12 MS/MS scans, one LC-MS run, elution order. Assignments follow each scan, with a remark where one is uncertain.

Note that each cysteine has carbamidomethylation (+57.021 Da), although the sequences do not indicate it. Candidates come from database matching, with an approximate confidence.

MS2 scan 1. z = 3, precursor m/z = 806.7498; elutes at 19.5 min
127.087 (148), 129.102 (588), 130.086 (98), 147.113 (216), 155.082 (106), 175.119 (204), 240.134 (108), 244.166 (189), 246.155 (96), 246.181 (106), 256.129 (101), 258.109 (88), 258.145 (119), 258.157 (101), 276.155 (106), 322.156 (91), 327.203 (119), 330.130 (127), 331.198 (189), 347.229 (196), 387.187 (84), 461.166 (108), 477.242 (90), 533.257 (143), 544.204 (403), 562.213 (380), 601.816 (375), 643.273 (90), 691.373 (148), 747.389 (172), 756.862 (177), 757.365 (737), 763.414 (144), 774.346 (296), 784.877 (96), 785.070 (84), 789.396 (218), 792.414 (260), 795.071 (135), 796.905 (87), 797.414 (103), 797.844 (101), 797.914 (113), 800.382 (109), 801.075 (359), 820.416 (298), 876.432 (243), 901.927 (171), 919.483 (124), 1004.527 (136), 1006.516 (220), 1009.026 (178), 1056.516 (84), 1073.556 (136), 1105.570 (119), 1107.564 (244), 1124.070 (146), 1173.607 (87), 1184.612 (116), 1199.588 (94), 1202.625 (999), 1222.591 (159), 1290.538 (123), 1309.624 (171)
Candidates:
- (carb)-KTETQEKNTLPTKETIEQEK: near certain
Modifications: carbamylation on the N-terminus
Elemental formula: C101H172N28O40
Theoretical neutral mass: 2417.2286 Da
Identified fragments: 129.10 = y1-H2O; 130.09 = y1-NH3; 147.11 = y1; 256.13 = b2-NH3; 258.15 = y2-H2O; 276.16 = y2; 327.20 = internal PTK; 387.19 = y3-NH3; 533.26 = y4; 601.82 = y10(2+); 747.39 = y6; 801.08 = p-NH3(3+); 876.43 = y7; 1004.53 = y8; 1009.03 = y17(2+); 1073.56 = y18(2+); 1105.57 = y9; 1124.07 = y19(2+); 1184.61 = y10-H2O; 1199.59 = b10-NH3; 1202.63 = y10
Likely interfering peptide: STNSDTSVETLNSTR/2 at m/z 806.38, with 175.12 = y1; 477.24 = y4; 691.37 = y6; 820.42 = y7; 919.48 = y8; 1006.52 = y9; 1107.56 = y10; 1222.59 = y11; 1309.62 = y12

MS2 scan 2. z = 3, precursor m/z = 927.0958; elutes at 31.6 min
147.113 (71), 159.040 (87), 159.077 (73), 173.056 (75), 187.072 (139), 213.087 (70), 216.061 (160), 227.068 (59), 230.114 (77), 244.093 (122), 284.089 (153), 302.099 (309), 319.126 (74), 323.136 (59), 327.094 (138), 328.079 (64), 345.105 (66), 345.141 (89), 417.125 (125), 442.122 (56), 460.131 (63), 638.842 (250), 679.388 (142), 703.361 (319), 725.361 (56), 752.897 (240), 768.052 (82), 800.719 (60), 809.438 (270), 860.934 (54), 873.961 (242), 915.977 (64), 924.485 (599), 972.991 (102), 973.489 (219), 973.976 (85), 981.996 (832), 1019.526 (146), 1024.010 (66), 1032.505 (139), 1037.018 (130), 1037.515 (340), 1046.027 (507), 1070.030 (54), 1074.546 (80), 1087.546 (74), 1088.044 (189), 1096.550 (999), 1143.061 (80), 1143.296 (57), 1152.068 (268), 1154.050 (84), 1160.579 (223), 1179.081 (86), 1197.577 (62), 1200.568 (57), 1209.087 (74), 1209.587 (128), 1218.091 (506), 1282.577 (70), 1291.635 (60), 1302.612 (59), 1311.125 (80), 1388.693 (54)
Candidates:
- (carb)-DGEDQTQDTELVETRPAGDRTFQK: near certain
Modifications: carbamylation on the N-terminus
Elemental formula: C113H179N35O47
Theoretical neutral mass: 2778.2693 Da
Identified fragments: 147.11 = y1; 159.04 = b1; 159.08 = internal GE-CO; 173.06 = internal GD; 187.07 = internal GE; 216.06 = b2; 230.11 = internal QT; 244.09 = internal DQ; 284.09 = internal GED-H2O; 302.10 = internal GED; 327.09 = b3-H2O; 345.11 = b3; 345.14 = internal DQT; 442.12 = b4-H2O; 460.13 = b4; 638.84 = y11(2+); 679.39 = y5; 703.36 = y12(2+); 752.90 = y13(2+); 809.44 = y14(2+); 873.96 = y15(2+); 915.98 = y16-NH3(2+); 924.49 = y16(2+); 972.99 = y17-H2O(2+); 973.49 = y17-NH3(2+); 982.00 = y17(2+); 1019.53 = y9; 1037.02 = y18-H2O(2+); 1037.52 = y18-NH3(2+); 1046.03 = y18(2+); 1087.55 = y19-H2O(2+); 1088.04 = y19-NH3(2+); 1096.55 = y19(2+); 1152.07 = y20-NH3(2+); 1160.58 = y20(2+); 1209.09 = y21-H2O(2+); 1209.59 = y21-NH3(2+); 1218.09 = y21(2+); 1302.61 = y23-NH3(2+); 1311.13 = y23(2+); 1388.69 = y12-NH3

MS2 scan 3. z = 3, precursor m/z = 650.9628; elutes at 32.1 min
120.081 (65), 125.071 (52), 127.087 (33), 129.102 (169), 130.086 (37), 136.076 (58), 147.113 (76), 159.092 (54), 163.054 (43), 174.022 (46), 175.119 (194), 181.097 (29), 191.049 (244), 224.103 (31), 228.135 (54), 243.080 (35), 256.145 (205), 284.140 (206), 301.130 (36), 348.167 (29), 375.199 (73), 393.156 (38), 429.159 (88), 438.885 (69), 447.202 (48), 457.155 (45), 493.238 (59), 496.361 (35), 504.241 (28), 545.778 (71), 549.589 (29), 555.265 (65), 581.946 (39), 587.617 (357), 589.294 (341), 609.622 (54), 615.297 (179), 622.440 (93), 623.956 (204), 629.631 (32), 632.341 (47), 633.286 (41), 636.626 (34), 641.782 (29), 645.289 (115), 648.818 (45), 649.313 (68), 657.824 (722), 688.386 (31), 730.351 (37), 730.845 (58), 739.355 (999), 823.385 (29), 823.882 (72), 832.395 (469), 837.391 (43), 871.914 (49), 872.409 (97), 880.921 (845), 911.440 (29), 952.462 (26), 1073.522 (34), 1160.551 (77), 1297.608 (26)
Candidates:
- (carb)-M(ox)PWYHSSLTREEAER: near certain
Modifications: carbamylation on the N-terminus and oxidation on M1
Elemental formula: C83H123N25O28S
Theoretical neutral mass: 1949.8690 Da
Identified fragments: 136.08 = immonium Y; 159.09 = immonium W; 163.05 = a1; 175.12 = y1; 191.05 = b1; 224.10 = b2-CH4SO; 256.15 = internal PW-CO; 284.14 = internal PW; 301.13 = internal YH; 375.20 = y3; 447.20 = internal PWY; 493.24 = y12(3+); 504.24 = y4; 545.78 = y9(2+); 555.27 = y13(3+); 587.62 = y14(3+); 589.29 = y10(2+); 629.63 = p-CH4SO(3+); 633.29 = y5; 645.29 = p-NH3(3+); 648.82 = y11-H2O(2+); 649.31 = y11-NH3(2+); 657.82 = y11(2+); 730.35 = y12-H2O(2+); 730.85 = y12-NH3(2+); 739.36 = y12(2+); 823.39 = y13-H2O(2+); 823.88 = y13-NH3(2+); 832.40 = y13(2+); 871.91 = y14-H2O(2+); 872.41 = y14-H2O(2+) 13C; 880.92 = y14(2+); 1073.52 = y9-NH3; 1160.55 = y10-NH3; 1297.61 = y11-NH3

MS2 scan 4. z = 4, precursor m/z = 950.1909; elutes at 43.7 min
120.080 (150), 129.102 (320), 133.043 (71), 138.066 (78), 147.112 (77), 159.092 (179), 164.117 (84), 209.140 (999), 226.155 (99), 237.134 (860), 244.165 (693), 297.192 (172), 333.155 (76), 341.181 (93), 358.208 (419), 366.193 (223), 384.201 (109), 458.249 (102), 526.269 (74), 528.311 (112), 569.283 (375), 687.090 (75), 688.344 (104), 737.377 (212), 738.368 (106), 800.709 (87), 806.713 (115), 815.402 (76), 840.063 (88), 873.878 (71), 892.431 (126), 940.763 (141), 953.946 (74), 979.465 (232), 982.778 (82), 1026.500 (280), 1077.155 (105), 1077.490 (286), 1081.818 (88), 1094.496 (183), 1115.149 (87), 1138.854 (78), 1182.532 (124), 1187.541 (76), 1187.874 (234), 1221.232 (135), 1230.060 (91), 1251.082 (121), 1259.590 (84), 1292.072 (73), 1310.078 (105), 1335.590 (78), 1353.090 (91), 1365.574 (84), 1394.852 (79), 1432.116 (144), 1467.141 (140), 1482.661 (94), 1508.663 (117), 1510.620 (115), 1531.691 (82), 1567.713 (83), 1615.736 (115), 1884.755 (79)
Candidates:
- HVFGQPAKADQCYEDVRVSQTTWDSGFCAVNPK: near certain
Modifications: only the fixed ones
Elemental formula: C165H245N47O53S2
Theoretical neutral mass: 3796.7362 Da
Identified fragments: 120.08 = immonium F; 129.10 = y1-H2O; 133.04 = immonium C(cam); 147.11 = y1; 159.09 = immonium W; 209.14 = a2; 226.16 = y2-H2O; 237.13 = b2; 244.17 = y2; 297.19 = internal PAK; 333.16 = internal FGQ; 341.18 = y3-NH3; 358.21 = y3; 366.19 = b3-H2O; 384.20 = b3; 526.27 = b10(2+); 528.31 = y5; 569.28 = b5; 688.34 = y6; 737.38 = b7; 840.06 = b22(3+); 873.88 = b15(2+); 892.43 = y8; 979.47 = y9; 1026.50 = y18(2+); 1077.16 = y28(3+); 1077.49 = y28(3+) 13C; 1094.50 = y10; 1138.85 = y30(3+); 1187.87 = y31(3+); 1230.06 = y21(2+); 1251.08 = b22-NH3(2+); 1259.59 = b22(2+); 1310.08 = y22(2+); 1467.14 = y25(2+); 1482.66 = y13

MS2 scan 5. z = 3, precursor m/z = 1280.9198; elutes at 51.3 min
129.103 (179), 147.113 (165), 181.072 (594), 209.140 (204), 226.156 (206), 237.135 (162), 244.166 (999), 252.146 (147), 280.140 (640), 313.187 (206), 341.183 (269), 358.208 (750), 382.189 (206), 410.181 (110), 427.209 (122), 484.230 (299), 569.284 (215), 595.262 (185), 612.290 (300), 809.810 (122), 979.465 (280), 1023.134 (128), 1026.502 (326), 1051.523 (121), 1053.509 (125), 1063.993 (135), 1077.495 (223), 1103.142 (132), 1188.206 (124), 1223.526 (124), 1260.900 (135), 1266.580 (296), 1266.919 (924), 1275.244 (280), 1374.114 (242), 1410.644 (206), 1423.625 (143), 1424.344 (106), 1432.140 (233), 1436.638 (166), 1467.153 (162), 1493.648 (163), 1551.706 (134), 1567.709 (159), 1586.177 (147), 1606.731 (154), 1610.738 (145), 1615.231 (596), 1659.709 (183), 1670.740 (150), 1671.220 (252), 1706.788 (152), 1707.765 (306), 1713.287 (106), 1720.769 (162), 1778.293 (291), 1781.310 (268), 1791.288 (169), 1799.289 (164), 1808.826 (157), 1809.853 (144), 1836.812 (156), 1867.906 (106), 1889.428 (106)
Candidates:
- (carb)-HVFGQPAKADQCYEDVRVSQTTWDSGFCAVNPK: very likely
Modifications: carbamylation on the N-terminus
Elemental formula: C166H246N48O54S2
Theoretical neutral mass: 3839.7420 Da
Identified fragments: 129.10 = y1-H2O; 147.11 = y1; 181.07 = b1; 226.16 = y2-H2O; 244.17 = y2; 252.15 = a2; 280.14 = b2; 341.18 = y3-NH3; 358.21 = y3; 427.21 = b3; 484.23 = b4; 595.26 = b5-NH3; 612.29 = b5; 979.47 = y9; 1026.50 = y18(2+); 1063.99 = b18-NH3(2+); 1275.24 = p-NH3(3+); 1467.15 = y25(2+); 1606.73 = y28-NH3(2+); 1610.74 = y14; 1615.23 = y28(2+); 1670.74 = y29-NH3(2+); 1707.77 = y30(2+); 1781.31 = y31(2+); 1799.29 = b31(2+)

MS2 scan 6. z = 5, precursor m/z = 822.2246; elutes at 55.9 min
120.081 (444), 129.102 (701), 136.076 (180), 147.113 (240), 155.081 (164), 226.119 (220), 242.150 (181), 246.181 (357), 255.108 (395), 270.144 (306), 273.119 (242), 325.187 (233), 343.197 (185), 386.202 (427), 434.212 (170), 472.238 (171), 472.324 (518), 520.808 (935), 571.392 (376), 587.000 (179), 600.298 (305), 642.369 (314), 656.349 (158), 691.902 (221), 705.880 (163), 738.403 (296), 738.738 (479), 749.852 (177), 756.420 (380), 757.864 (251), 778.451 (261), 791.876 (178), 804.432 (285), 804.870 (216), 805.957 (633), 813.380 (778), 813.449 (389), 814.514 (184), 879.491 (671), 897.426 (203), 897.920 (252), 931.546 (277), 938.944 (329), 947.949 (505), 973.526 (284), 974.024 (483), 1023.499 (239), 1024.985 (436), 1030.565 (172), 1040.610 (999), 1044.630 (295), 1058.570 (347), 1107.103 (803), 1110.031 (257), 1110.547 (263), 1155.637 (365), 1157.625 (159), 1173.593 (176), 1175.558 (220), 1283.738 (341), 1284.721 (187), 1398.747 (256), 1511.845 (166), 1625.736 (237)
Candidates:
- (carb)-TQLYDKQREEYQPATPGLGMFVEVKDPEDKVILAR: near certain
Modifications: carbamylation on the N-terminus
Elemental formula: C182H288N48O58S
Theoretical neutral mass: 4106.0783 Da
Identified fragments: 120.08 = immonium F; 136.08 = immonium Y; 155.08 = internal PG; 226.12 = internal QP; 242.15 = internal QL; 255.11 = b2-H2O; 270.14 = internal PAT; 273.12 = b2; 325.19 = internal PGLG; 343.20 = internal VKD; 386.20 = b3; 472.24 = internal EVKD; 472.32 = y4; 520.81 = y9(2+); 571.39 = y5; 642.37 = y11(2+); 691.90 = y12(2+); 738.40 = y20(3+); 738.74 = y20(3+) 13C; 756.42 = y13(2+); 804.87 = b12-NH3(2+); 805.96 = y14(2+); 813.38 = b12(2+); 814.51 = y7; 879.49 = y15(2+); 897.43 = b14(2+); 938.94 = b15-H2O(2+); 947.95 = b15(2+); 973.53 = y17(2+); 974.02 = y17(2+) 13C; 1024.99 = b17(2+); 1040.61 = y9; 1058.57 = y19(2+); 1107.10 = y20(2+); 1110.03 = b19(2+); 1155.64 = y10; 1157.63 = y21(2+); 1175.56 = b20(2+); 1283.74 = y11; 1511.85 = y13

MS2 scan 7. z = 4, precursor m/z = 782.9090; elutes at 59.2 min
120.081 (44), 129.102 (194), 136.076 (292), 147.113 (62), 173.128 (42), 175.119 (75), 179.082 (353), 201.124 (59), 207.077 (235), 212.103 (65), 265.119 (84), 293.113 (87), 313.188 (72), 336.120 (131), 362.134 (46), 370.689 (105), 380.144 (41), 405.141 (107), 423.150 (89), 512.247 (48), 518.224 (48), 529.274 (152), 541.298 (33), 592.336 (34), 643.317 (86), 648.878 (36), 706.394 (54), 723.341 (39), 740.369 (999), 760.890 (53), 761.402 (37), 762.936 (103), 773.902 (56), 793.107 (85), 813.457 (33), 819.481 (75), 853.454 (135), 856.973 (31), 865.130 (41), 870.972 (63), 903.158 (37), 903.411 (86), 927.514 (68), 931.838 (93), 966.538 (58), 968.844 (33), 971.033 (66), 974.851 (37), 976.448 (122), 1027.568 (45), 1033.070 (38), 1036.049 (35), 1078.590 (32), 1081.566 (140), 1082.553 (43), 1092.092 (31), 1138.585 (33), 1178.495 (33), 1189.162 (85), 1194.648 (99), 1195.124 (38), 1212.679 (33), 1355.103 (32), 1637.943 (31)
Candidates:
- (carb)-YESLTDPSKLDSGKELKIDIIPNPQER: near certain
Modifications: carbamylation on the N-terminus
Elemental formula: C136H222N36O48
Theoretical neutral mass: 3127.6037 Da
Identified fragments: 136.08 = immonium Y; 173.13 = internal SL-CO; 175.12 = y1; 179.08 = a1; 201.12 = internal SL; 207.08 = b1; 212.10 = internal PN; 313.19 = internal PSK; 336.12 = b2; 370.69 = y6(2+); 405.14 = b3-H2O; 423.15 = b3; 512.25 = y4-NH3; 518.22 = b4-H2O; 529.27 = y4; 541.30 = internal PSKLD; 643.32 = y5; 723.34 = y6-NH3; 740.37 = y6; 793.11 = y21(3+); 853.45 = y7; 865.13 = y23(3+); 931.84 = y25(3+); 966.54 = y8; 974.85 = y26(3+); 1033.07 = y18(2+); 1081.57 = y9; 1138.59 = b20(2+); 1189.16 = y21(2+); 1194.65 = y10; 1195.12 = b21(2+)

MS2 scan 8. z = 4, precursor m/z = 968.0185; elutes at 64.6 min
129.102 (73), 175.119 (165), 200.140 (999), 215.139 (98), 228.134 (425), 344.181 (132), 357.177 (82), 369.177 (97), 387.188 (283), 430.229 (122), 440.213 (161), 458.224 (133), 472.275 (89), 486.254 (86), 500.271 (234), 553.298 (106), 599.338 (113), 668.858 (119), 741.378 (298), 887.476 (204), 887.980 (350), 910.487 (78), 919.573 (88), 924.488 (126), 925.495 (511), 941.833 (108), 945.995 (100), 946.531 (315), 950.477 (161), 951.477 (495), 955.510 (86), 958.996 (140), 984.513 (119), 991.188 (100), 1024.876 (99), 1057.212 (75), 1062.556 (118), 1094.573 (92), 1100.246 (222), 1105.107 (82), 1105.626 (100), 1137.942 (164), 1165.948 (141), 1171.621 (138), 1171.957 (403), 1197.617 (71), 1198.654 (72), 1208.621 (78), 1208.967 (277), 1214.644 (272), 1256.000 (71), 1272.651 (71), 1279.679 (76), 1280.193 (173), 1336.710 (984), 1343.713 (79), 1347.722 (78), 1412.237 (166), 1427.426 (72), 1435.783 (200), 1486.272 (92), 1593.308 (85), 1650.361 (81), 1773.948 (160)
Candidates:
- NIETIINTFHQYSVKLGHPDTLNQGEFKELVRK: very likely
Modifications: none
Elemental formula: C174H274N48O52
Theoretical neutral mass: 3868.0272 Da
Identified fragments: 129.10 = y1-H2O; 200.14 = a2; 228.13 = b2; 344.18 = internal IET; 357.18 = b3; 430.23 = a4; 440.21 = b4-H2O; 458.22 = b4; 553.30 = b5-H2O; 887.48 = y15(2+); 887.98 = y15(2+) 13C; 919.57 = y7; 941.83 = y24(3+); 984.51 = y17(2+); 1062.56 = y27(3+); 1100.25 = y28(3+); 1105.11 = y19(2+); 1105.63 = y9; 1137.94 = y29(3+); 1171.62 = y30(3+); 1171.96 = y30(3+) 13C; 1214.64 = y31(3+); 1279.68 = y22(2+); 1343.71 = y23(2+); 1347.72 = y11; 1412.24 = y24(2+); 1593.31 = y27(2+); 1773.95 = y15

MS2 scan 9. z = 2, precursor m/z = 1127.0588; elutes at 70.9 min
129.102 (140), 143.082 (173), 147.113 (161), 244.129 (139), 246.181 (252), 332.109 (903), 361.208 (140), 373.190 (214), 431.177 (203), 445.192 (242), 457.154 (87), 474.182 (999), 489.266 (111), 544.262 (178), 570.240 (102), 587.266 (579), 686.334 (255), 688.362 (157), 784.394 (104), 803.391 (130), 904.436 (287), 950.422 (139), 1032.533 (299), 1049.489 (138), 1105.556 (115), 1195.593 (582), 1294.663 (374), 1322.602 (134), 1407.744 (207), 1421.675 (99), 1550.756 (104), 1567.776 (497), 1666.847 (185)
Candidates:
- (carb)-VTDDLVCLVYKTDQAQDVK: near certain
Modifications: carbamylation on the N-terminus
Elemental formula: C96H157N25O35S
Theoretical neutral mass: 2252.0995 Da
Identified fragments: 129.10 = y1-H2O; 143.08 = b1; 147.11 = y1; 244.13 = b2; 246.18 = y2; 332.11 = internal TDD; 361.21 = y3; 373.19 = internal LVC; 445.19 = internal TDDL; 474.18 = b4; 489.27 = y4; 587.27 = b5; 686.33 = b6; 688.36 = y6; 784.39 = y13(2+); 803.39 = y7; 904.44 = y8; 1032.53 = y9; 1195.59 = y10; 1294.66 = y11; 1407.74 = y12; 1550.76 = y13-NH3; 1567.78 = y13; 1666.85 = y14

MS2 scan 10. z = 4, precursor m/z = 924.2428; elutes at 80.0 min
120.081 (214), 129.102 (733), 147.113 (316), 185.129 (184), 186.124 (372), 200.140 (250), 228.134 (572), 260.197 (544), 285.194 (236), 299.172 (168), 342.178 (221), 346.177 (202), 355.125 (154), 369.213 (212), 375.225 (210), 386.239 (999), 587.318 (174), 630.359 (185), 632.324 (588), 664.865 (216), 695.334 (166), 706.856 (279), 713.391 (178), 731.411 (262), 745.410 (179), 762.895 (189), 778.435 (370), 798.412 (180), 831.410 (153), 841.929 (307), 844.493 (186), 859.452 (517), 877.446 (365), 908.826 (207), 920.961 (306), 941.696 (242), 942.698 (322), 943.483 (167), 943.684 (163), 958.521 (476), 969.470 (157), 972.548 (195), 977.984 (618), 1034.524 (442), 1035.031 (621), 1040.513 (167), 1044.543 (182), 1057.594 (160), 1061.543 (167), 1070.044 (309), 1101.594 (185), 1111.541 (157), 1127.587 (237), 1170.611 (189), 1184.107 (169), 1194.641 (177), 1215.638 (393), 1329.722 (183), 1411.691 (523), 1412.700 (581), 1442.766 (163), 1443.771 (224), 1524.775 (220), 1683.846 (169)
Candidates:
- (carb)-KLTPFTIQENLNLALNSASAIGCHVVNIGAEDLK: very likely
Modifications: carbamylation on the N-terminus
Elemental formula: C161H265N45O52S
Theoretical neutral mass: 3692.9196 Da
Identified fragments: 120.08 = immonium F; 129.10 = y1-H2O; 147.11 = y1; 185.13 = internal LA; 200.14 = internal NL-CO; 228.13 = internal NL; 260.20 = y2; 285.19 = b2; 299.17 = internal NLA; 342.18 = internal NLN; 346.18 = internal TPF; 369.21 = b3-NH3; 375.23 = y3; 386.24 = b3; 587.32 = internal PFTIQ; 630.36 = b5; 632.32 = y6; 664.87 = b11(2+); 713.39 = b6-H2O; 731.41 = b6; 745.41 = y7; 762.90 = y14(2+); 778.44 = b13(2+); 798.41 = y15(2+); 841.93 = y16(2+); 844.49 = b7; 859.45 = y8; 877.45 = y17(2+); 920.96 = y18(2+); 958.52 = y9; 969.47 = y19-NH3(2+); 972.55 = b8; 977.98 = y19(2+); 1034.52 = y20(2+); 1035.03 = y20(2+) 13C; 1057.59 = y10; 1061.54 = y21-NH3(2+); 1070.04 = y21(2+); 1101.59 = b9; 1194.64 = y11; 1215.64 = b10; 1411.69 = y13; 1412.70 = y13 13C; 1442.77 = b12; 1443.77 = b12 13C; 1524.78 = y14

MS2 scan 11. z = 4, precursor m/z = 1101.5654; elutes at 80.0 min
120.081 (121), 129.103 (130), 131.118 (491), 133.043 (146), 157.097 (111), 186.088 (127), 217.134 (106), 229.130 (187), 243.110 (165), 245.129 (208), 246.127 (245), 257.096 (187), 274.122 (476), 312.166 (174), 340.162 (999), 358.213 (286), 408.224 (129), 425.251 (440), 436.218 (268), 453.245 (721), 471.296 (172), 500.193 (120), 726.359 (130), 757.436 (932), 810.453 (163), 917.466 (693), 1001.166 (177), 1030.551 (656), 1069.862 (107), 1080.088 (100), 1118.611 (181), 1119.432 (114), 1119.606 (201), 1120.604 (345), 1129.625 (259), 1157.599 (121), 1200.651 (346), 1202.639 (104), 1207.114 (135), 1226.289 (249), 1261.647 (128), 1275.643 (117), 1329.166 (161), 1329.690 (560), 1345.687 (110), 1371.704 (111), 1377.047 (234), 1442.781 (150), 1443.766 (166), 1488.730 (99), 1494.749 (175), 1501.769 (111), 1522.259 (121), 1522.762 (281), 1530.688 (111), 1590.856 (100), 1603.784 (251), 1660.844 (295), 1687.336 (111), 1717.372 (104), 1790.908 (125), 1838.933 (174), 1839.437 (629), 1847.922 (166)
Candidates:
- LCPGGQLPFLLYGTEVHTDTNKIEEFLEAVLCPPRYPK selected as M+1: toss-up
- LCPGGQLPFLLYGTEVHTDTN(deam)KIEEFLEAVLCPPRYPK: long shot
Deamidation and a 13C precursor both add about 1 Da.
Identified fragments for the leading candidate: 120.08 = immonium F; 129.10 = y1-H2O; 133.04 = immonium C(cam); 243.11 = internal GGQ; 246.13 = a2; 274.12 = b2; 340.16 = internal PGGQ; 358.21 = internal LPF; 453.25 = internal PGGQL; 471.30 = internal LPFL; 726.36 = b7; 757.44 = y6; 917.47 = y7; 1030.55 = y8; 1129.63 = y9; 1200.65 = y10; 1226.29 = y31(3+); 1329.17 = y22(2+); 1329.69 = y11; 1377.05 = y36(3+); 1442.78 = y12; 1522.26 = y26(2+); 1522.76 = y26(2+) 13C; 1603.78 = y27(2+); 1838.93 = y31(2+); 1839.44 = y31(2+) 13C; 1847.92 = y15

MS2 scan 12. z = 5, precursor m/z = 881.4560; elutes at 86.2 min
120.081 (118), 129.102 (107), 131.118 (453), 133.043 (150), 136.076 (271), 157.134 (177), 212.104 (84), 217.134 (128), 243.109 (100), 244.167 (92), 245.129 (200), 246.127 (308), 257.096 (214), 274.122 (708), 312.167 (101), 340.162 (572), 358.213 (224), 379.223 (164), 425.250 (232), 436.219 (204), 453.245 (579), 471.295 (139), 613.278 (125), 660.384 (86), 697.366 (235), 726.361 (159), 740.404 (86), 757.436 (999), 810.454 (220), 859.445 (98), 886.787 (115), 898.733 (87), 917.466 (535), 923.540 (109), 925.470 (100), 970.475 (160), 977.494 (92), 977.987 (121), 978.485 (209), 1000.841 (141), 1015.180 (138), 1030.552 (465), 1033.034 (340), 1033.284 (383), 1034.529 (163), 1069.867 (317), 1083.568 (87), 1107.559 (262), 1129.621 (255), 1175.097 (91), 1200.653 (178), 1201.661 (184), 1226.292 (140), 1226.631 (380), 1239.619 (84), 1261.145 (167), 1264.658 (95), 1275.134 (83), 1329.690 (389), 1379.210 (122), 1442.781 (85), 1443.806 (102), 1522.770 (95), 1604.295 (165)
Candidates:
- LCPGGQLPFLLYGTEVHTDTN(deam)KIEEFLEAVLCPPRYPK: very likely
Modifications: deamidation on N21
Elemental formula: C201H308N48O59S2
Theoretical neutral mass: 4402.2018 Da
Identified fragments: 120.08 = immonium F; 129.10 = y1-H2O; 133.04 = immonium C(cam); 136.08 = immonium Y; 212.10 = internal PGG; 217.13 = internal PF-CO; 243.11 = internal GGQ; 244.17 = y2; 245.13 = internal PF; 246.13 = a2; 274.12 = b2; 340.16 = internal PGGQ; 358.21 = internal LPF; 379.22 = y6(2+); 453.25 = internal PGGQL; 471.30 = internal LPFL; 613.28 = b6; 660.38 = y5; 726.36 = b7; 740.40 = y6-NH3; 757.44 = y6; 886.79 = y22(3+); 917.47 = y7; 970.48 = b9; 1030.55 = y8; 1069.87 = y27(3+); 1083.57 = b10; 1107.56 = y28(3+); 1129.62 = y9; 1200.65 = y10; 1201.66 = y10 13C; 1226.63 = y31(3+); 1261.15 = y21(2+); 1329.69 = y11; 1379.21 = y23(2+); 1442.78 = y12; 1522.77 = y26(2+); 1604.30 = y27(2+)

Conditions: Origin (species): Homo sapiens. Experimental condition: clinical group: histologically normal; time: adult; material: natural killer cells; extract: basic reversed-phase peptide fractionation; method: basic reversed-phase fractionation, LTQ Orbitrap Elite; fraction: 02. The peptides result from digestion with trypsin. Frag. method: HCD.